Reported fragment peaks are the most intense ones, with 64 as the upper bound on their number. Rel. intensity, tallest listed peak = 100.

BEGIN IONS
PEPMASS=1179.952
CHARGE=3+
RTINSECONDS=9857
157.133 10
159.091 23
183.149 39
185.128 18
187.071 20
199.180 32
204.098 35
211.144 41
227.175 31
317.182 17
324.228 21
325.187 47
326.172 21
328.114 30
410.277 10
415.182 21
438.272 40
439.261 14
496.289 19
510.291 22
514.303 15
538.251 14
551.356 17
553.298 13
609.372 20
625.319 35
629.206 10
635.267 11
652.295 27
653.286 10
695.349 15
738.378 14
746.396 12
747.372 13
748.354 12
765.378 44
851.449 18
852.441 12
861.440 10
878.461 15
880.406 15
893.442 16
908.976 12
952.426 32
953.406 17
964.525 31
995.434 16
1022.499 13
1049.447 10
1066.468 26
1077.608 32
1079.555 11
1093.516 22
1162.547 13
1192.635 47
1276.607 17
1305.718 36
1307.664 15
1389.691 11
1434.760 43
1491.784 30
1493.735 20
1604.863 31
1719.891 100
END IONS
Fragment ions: y2 +AN (204.098), y3 +I (317.182), b2 +LI (227.175), b4 +WT (514.303), b8 (964.525), b9 +I (1077.608), b10 +D (1192.635), b11 +L (1305.718), b12 +E (1434.760), b13 +G (1491.784), b13++ (746.396), b14 +L (1604.863), b15 +D (1719.891), b16++ +P (908.976), y2-NH3 (187.071), b4-H2O (496.289), b5-H2O (609.372), b15-H2O++ (851.449), a2 (199.180), internal-IA-CO (157.133), internal-PL-CO (183.149), internal-IA (185.128), internal-PL (211.144), internal-PLL (324.228), internal-PLN (325.187), internal-LDP (326.172), internal-DDP (328.114), internal-DLEG (415.182), internal-PLNI (438.272), internal-PLLAD (510.291), internal-PDDPL (538.251), internal-PLNII (551.356), internal-PLLADD (625.319), internal-PDDPLN (652.295), imm. W (159.091)
Proposed peptide: LIWTIAEHIDLEGLDPLLADDPDDPLNIIIAN (90%)
Explained intensity: 69%; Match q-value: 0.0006; Measured neutral mass: 3536.834 Da; Residues the ladder does not order: W3-T4, I5-H8, L17-I29, A31-N32

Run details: The sample was prepared from Arabidopsis thaliana. Digest: trypsin.